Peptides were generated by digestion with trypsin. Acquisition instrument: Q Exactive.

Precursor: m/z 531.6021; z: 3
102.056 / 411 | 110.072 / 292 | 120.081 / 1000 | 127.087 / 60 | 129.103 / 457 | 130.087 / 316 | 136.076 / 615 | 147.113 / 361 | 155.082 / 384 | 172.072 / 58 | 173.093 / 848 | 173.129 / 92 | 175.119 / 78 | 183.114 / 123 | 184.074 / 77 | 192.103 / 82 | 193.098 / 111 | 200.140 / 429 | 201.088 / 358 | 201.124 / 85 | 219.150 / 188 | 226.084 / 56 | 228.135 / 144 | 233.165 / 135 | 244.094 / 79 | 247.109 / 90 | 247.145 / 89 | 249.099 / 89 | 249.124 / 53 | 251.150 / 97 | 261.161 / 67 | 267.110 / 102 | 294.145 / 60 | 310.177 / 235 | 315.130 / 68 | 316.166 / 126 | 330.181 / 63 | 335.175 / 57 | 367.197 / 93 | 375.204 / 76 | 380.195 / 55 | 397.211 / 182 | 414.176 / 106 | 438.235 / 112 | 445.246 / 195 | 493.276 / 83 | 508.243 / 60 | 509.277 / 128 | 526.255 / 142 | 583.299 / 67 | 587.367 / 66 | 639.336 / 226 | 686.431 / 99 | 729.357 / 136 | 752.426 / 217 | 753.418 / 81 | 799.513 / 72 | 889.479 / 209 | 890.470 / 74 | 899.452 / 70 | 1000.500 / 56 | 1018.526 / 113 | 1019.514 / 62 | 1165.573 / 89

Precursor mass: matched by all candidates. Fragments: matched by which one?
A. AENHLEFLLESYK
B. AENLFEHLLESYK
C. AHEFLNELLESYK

Choice B, AENLFEHLLESYK. Compare the matched b and y ions: 8 for A, 12 for B and 6 for C.

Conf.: 0.99
Annotation:
y1: 147.113
y2: 310.177
y3: 397.211
y4: 526.255
y5: 639.336
y6: 752.426
y7: 889.479
y7^2+: 445.246
y8: 1018.526
y9^2+: 583.299
b2: 201.088
b3: 315.130
y1-H2O: 129.103
y1-NH3: 130.087
y4-H2O: 508.243
y8-H2O: 1000.500
a2: 173.093
int NL-CO: 200.140
int EN-H2O: 226.084
int NL: 228.135
int LF-CO: 233.165
int EN: 244.094
int EH-H2O: 249.099
int HL: 251.150
int LF: 261.161
int EH: 267.110
int NLF: 375.204
int EHL: 380.195
int FEH: 414.176
int EHLL: 493.276
immonium E: 102.056
immonium H: 110.072
immonium F: 120.081
immonium Y: 136.076